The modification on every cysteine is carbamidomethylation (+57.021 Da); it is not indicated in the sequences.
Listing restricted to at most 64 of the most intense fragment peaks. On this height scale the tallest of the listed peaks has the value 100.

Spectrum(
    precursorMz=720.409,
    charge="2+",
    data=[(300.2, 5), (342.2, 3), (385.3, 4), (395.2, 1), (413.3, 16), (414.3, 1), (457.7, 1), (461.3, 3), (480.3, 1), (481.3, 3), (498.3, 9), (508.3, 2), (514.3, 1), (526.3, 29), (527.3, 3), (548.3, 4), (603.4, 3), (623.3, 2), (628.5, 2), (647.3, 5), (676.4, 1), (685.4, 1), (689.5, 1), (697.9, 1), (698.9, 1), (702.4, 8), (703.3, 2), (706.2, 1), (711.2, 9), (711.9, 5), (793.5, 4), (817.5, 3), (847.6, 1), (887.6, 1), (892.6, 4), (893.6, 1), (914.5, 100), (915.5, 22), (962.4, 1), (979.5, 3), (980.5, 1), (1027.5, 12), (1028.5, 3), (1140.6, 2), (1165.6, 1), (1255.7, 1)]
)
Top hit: ALDILPGLVSGEQK
Est. probability: 0.99
Mods: none | Calculated monoisotopic mass: 1438.8031 Da | Order not shown by the fragments: A1-L2, G7-L8, G11-E12, Q13-K14
Peak annotations:
- 300.2: b(3)
- 385.3: a(4)
- 413.3: b(4)
- 414.3: b(4) iso1
- 461.3: y(4)
- 498.3: a(5)
- 508.3: b(5)-H2O
- 526.3: b(5)
- 527.3: b(5) iso1
- 548.3: y(5)
- 628.5: y(12)++
- 647.3: y(6)
- 711.2: p-H2O++
- 793.5: b(8)
- 817.5: y(8)
- 892.6: b(9)
- 893.6: b(9) iso1
- 914.5: y(9)
- 915.5: y(9) iso1
- 979.5: b(10)
- 980.5: b(10) iso1
- 1027.5: y(10)
- 1028.5: y(10) iso1
- 1165.6: b(12)

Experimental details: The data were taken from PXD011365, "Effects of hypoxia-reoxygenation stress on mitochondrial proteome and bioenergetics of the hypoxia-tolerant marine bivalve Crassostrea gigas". This one is from Magallana gigas. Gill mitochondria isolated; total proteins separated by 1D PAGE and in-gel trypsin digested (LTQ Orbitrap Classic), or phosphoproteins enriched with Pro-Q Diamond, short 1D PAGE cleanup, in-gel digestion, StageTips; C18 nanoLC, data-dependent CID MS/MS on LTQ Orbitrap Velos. Experimental condition: material: gill mitochondria; extract: phosphoprotein-enriched mitochondrial proteins. Peptides were generated by digestion with trypsin. MS2 resolution: low (0.5 m/z tolerance).